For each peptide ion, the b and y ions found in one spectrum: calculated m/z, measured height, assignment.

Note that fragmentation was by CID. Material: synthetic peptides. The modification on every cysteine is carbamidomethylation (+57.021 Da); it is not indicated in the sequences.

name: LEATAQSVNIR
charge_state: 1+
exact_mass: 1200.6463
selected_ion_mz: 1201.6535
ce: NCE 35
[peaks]
• 402.246 <1%> = y(3)
• 501.314 <3%> = y(4)
• 588.346 <4%> = y(5)
• 614.314 <2%> = b(6)
• 701.346 <1%> = b(7)
• 716.405 <3%> = y(6)
• 787.442 <6%> = y(7)
• 888.490 <3%> = y(8)
• 914.458 <2%> = b(9)
• 959.527 <100%> = y(9)
• 1027.542 <5%> = b(10)
• 1088.569 <2%> = y(10)

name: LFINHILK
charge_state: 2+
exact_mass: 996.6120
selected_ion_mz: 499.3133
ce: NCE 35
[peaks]
• 147.113 <3%> = y(1)
• 260.197 <8%> = y(2)
• 261.160 <33%> = b(2)
• 369.719 <17%> = b(6)^2+
• 373.281 <6%> = y(3)
• 374.244 <3%> = b(3)
• 442.771 <43%> = y(7)^2+
• 488.287 <2%> = b(4)
• 510.340 <7%> = y(4)
• 624.383 <35%> = y(5)
• 625.346 <15%> = b(5)
• 737.467 <100%> = y(6)
• 738.430 <49%> = b(6)
• 851.514 <16%> = b(7)
• 884.535 <9%> = y(7)

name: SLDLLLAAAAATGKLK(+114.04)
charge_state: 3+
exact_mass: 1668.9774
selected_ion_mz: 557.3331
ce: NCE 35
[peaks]
• 201.123 <6%> = b(2)
• 261.156 <4%> = y(1)
• 316.150 <5%> = b(3)
• 374.240 <4%> = y(2)
• 429.234 <3%> = b(4)
• 472.780 <2%> = y(9)^2+
• 502.335 <1%> = y(3)
• 508.298 <5%> = y(10)^2+
• 542.318 <4%> = b(5)
• 621.382 <12%> = y(12)^2+
• 655.403 <3%> = b(6)
• 660.404 <7%> = y(5)
• 677.924 <9%> = y(13)^2+
• 726.440 <10%> = b(7)
• 731.441 <4%> = y(6)
• 735.438 <100%> = y(14)^2+
• 797.477 <1%> = b(8)
• 802.478 <1%> = y(7)
• 868.514 <2%> = b(9)
• 939.551 <1%> = b(10)

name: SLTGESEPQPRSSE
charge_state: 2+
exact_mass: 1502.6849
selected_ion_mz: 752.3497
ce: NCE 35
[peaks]
• 302.171 <2%> = b(3)
• 478.226 <2%> = y(4)
• 488.235 <5%> = b(5)
• 575.267 <73%> = b(6)
• 601.768 <3%> = y(11)^2+
• 635.307 <3%> = b(12)^2+
• 652.292 <25%> = y(12)^2+
• 678.823 <7%> = b(13)^2+
• 703.337 <3%> = y(6)
• 704.310 <23%> = b(7)
• 800.390 <100%> = y(7)
• 801.362 <35%> = b(8)
• 929.432 <44%> = y(8)
• 1016.464 <25%> = y(9)
• 1026.474 <1%> = b(10)
• 1145.507 <3%> = y(10)
• 1182.575 <3%> = b(11)
• 1202.528 <8%> = y(11)
• 1269.607 <1%> = b(12)
• 1303.576 <3%> = y(12)

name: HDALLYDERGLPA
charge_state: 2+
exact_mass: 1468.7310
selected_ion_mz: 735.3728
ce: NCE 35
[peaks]
• 253.093 <1%> = b(2)
• 300.192 <2%> = y(3)
• 357.213 <2%> = y(4)
• 437.214 <6%> = b(4)
• 460.727 <1%> = y(8)^2+
• 513.314 <5%> = y(5)
• 550.298 <18%> = b(5)
• 557.270 <3%> = b(9)^2+
• 585.781 <10%> = b(10)^2+
• 609.330 <2%> = y(11)^2+
• 642.357 <100%> = y(6)
• 666.843 <2%> = y(12)^2+
• 690.849 <41%> = b(12)^2+
• 713.362 <27%> = b(6)
• 757.384 <15%> = y(7)
• 828.389 <15%> = b(7)
• 920.447 <32%> = y(8)
• 957.431 <3%> = b(8)
• 1033.531 <14%> = y(9)
• 1113.532 <2%> = b(9)
• 1170.554 <2%> = b(10)
• 1283.638 <74%> = b(11)

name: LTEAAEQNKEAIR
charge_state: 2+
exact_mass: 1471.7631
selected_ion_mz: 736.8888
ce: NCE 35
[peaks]
• 288.203 <6%> = y(2)
• 344.182 <6%> = b(3)
• 359.240 <30%> = y(3)
• 365.714 <4%> = y(6)^2+
• 415.219 <6%> = b(4)
• 486.256 <6%> = b(5)
• 488.283 <37%> = y(4)
• 493.251 <1%> = b(9)^2+
• 494.265 <5%> = y(8)^2+
• 529.783 <21%> = y(9)^2+
• 565.302 <100%> = y(10)^2+
• 593.291 <4%> = b(11)^2+
• 615.298 <10%> = b(6)
• 616.378 <23%> = y(5)
• 629.823 <95%> = y(11)^2+
• 649.833 <2%> = b(12)^2+
• 680.347 <77%> = y(12)^2+
• 730.421 <35%> = y(6)
• 743.357 <4%> = b(7)
• 857.400 <7%> = b(8)
• 858.479 <73%> = y(7)
• 985.495 <6%> = b(9)
• 987.522 <83%> = y(8)
• 1058.559 <61%> = y(9)
• 1114.537 <29%> = b(10)
• 1129.596 <28%> = y(10)
• 1185.575 <9%> = b(11)
• 1258.639 <17%> = y(11)
• 1298.659 <30%> = b(12)
• 1359.686 <1%> = y(12)